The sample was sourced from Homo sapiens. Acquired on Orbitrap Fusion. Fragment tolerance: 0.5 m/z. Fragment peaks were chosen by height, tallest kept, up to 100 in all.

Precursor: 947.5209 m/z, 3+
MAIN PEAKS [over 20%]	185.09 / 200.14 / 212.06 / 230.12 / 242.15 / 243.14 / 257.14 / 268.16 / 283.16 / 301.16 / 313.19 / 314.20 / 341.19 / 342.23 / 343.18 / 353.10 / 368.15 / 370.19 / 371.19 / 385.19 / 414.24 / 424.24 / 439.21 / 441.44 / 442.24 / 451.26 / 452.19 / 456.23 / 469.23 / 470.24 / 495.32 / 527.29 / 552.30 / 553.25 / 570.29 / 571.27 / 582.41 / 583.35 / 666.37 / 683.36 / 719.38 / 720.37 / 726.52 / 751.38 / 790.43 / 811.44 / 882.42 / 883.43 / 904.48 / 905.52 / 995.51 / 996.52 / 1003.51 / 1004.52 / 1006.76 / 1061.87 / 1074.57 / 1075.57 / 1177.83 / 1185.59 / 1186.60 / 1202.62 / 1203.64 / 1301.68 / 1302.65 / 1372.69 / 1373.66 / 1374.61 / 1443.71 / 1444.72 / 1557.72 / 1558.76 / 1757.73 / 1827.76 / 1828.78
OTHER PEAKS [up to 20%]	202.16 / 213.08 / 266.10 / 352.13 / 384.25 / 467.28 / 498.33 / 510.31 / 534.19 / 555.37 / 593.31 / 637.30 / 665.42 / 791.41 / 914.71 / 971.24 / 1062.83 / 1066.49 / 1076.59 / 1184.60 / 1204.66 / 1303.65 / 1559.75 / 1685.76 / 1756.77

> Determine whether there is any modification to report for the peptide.
Yes, the peptide has a heavy SILAC label on K28.

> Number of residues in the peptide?
Residues: 28.

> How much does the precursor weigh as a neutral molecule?
2839.541 Da, i.e. (m/z − 1.00728) × 3.

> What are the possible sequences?
1. QTASVTLQAIAAQNAAVQAVNAHSNILK(+8): 99%

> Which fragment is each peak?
{"268.16": "y2", "495.32": "y4", "582.41": "y5", "719.38": "y6", "790.43": "y7", "904.48": "y8", "1003.51": "y9", "1074.57": "y10", "1202.62": "y11", "1301.68": "y12", "1372.69": "y13", "1443.71": "y14", "1557.72": "y15", "1685.76": "y16", "1756.77": "y17", "914.71": "y18^2", "971.24": "y19^2", "1006.76": "y20^2", "1177.83": "y23^2", "230.12": "b2", "301.16": "b3", "1184.60": "y11-H2O", "212.06": "b2-H2O", "469.23": "b5-H2O", "570.29": "b6-H2O", "571.27": "b6-NH3", "683.36": "b7-H2O", "882.42": "b9-H2O", "995.51": "b10-H2O", "1066.49": "b11-H2O", "202.16": "a2", "583.35": "y5 iso1", "720.37": "y6 iso1", "791.41": "y7 iso1", "905.52": "y8 iso1", "1004.52": "y9 iso1", "1075.57": "y10 iso1", "1203.64": "y11 iso1", "1302.65": "y12 iso1", "1373.66": "y13 iso1", "1444.72": "y14 iso1", "1558.76": "y15 iso1"}

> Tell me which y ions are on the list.
y2, y4, y5, y6, y7, y8, y9, y10, y11, y12, y13, y14, y15, y16, y17, y18, y19, y20 and y23.